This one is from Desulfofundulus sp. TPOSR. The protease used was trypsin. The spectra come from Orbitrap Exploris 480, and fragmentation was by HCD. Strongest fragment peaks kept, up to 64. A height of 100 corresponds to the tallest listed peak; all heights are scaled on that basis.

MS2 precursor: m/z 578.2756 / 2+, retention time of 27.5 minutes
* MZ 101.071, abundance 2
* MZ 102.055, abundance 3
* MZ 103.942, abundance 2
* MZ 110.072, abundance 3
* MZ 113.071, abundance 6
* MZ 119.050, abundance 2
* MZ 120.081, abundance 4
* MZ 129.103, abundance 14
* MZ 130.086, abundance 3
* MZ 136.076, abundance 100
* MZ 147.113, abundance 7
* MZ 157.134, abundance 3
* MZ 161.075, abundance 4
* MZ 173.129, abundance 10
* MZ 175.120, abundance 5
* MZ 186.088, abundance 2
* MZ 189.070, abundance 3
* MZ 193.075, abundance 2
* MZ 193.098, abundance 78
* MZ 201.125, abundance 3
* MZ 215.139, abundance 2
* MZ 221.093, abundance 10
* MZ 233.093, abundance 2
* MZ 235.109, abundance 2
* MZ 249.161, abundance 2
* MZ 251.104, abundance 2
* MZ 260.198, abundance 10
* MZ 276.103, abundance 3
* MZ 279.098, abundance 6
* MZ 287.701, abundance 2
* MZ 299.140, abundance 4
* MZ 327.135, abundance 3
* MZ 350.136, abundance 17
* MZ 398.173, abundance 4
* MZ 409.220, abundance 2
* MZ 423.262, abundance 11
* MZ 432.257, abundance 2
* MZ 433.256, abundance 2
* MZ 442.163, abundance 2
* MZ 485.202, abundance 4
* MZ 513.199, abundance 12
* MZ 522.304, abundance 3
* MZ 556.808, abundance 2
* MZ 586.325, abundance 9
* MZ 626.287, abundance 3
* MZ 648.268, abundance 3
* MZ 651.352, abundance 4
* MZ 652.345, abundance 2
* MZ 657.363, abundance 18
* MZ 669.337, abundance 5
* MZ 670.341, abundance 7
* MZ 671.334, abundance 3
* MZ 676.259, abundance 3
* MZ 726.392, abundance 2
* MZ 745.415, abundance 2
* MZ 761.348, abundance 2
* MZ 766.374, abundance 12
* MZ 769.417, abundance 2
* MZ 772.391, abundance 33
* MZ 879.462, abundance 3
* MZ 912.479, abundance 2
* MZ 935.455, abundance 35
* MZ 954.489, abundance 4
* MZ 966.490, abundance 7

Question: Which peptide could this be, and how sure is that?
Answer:
- GYYDAYYLK (0.99)

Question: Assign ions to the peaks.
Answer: 129.103 y1-H2O+; 130.086 y1-NH3+; 136.076 Imm-Y; 147.113 y1+; 193.098 a2+; 221.093 b2+; 235.109 internal-AY; 251.104 internal-YD-CO; 260.198 y2+; 279.098 internal-YD; 299.140 internal-YY-CO; 327.135 internal-YY; 350.136 internal-YDA; 398.173 internal-AYY; 423.262 y3+; 442.163 internal-YYD; 513.199 internal-YYDA; 586.325 y4+; 657.363 y5+; 772.391 y6+; 935.455 y7+

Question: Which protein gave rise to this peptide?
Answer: Glutamyl-tRNA(Gln) amidotransferase subunit A (gatA, A0A6N7ISB1, Desulfofundulus thermobenzoicus), residues 369 to 377; number of other genes with the same peptide: 1.

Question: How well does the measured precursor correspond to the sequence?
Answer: From the calculated m/z, 578.2715, an error of +7.1 ppm follows.

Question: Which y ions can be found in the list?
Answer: y1, y2, y3, y4, y5, y6 and y7.